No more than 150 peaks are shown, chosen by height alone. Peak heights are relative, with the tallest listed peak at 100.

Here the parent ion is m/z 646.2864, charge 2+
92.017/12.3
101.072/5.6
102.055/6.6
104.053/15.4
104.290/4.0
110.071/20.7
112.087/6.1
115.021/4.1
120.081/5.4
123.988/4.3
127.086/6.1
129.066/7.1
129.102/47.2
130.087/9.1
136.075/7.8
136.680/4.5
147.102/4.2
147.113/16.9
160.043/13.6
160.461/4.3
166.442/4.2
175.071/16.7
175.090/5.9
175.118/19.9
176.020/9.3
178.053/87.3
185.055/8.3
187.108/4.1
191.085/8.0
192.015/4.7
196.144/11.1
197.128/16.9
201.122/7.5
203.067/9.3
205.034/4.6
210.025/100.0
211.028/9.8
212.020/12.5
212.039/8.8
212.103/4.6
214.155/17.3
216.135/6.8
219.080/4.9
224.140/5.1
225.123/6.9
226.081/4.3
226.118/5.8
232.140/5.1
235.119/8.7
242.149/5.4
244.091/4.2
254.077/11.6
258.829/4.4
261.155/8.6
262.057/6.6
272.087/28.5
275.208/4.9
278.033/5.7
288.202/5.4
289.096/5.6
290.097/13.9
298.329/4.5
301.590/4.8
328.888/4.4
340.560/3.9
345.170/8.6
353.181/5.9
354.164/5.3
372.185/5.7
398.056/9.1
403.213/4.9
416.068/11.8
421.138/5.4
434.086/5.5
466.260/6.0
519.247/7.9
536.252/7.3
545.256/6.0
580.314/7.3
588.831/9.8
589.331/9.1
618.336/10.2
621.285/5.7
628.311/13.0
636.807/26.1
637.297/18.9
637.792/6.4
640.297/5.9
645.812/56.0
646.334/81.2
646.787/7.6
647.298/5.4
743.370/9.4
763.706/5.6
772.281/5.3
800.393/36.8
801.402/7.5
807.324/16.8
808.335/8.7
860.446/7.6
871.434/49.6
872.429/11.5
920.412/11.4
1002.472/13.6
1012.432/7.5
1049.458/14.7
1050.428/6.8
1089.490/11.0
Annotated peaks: y1 147.113; y2 275.208; y5 580.314; y6 743.370; y6^2 372.185; y7 800.393; y8 871.434; y9 1002.472; y10 1089.490; y10^2 545.256; b2 203.067; b3 290.097; b4 421.138; y1-H2O 129.102; y1-NH3 130.087; y10-H2O^2 536.252; b2-H2O 185.055; b3-H2O 272.087; a2 175.071; imm(M) 104.053; imm(Y) 136.075; y7 iso1 801.402
Candidate peptides:
1) DSSMAGYMSSKK (99%)
Mods: none
Formula: C52H86N14O20S2
Bonds covered: 8 of 11
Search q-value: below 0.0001
Order not shown by the fragments: D1-S2, M8-S10

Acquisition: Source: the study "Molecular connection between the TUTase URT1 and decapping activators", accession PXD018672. The biological material was derived from Arabidopsis thaliana. The peptides come from proteins digested with trypsin.